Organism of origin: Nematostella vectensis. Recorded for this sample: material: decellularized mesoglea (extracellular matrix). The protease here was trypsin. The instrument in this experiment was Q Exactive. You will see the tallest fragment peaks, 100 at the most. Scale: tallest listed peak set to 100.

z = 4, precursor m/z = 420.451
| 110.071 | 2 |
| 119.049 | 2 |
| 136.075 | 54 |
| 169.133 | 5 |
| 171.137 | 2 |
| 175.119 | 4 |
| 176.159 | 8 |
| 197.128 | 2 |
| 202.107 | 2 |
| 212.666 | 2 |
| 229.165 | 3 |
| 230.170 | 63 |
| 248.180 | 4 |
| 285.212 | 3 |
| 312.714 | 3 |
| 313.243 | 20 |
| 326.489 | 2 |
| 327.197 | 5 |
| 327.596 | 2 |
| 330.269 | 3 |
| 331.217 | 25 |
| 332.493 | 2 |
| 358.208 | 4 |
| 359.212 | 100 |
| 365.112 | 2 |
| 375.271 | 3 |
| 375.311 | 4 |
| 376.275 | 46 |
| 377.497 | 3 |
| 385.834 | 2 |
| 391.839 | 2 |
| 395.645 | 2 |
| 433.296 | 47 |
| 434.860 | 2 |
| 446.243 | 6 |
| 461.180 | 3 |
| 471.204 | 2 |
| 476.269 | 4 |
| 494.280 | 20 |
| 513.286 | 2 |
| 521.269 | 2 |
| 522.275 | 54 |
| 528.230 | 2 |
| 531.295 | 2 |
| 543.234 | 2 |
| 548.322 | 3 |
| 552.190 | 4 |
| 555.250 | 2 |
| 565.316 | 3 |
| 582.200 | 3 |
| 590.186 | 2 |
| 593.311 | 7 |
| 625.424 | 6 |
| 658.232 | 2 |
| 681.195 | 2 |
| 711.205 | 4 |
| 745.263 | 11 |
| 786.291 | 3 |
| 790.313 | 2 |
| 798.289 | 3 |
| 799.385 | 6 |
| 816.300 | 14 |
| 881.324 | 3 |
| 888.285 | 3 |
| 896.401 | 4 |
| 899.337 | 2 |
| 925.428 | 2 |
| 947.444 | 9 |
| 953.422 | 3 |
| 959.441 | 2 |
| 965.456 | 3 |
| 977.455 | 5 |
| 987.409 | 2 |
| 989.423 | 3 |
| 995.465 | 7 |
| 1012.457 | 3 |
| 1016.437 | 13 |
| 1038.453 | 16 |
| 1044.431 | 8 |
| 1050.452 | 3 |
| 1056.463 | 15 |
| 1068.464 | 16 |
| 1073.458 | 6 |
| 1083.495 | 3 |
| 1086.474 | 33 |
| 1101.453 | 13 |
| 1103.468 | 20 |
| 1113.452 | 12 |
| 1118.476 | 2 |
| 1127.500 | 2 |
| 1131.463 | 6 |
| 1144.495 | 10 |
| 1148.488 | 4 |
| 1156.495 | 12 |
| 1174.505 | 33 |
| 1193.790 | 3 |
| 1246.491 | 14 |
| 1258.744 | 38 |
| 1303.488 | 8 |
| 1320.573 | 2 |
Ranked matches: no peptide assigned
Neutral mass: 1677.775 Da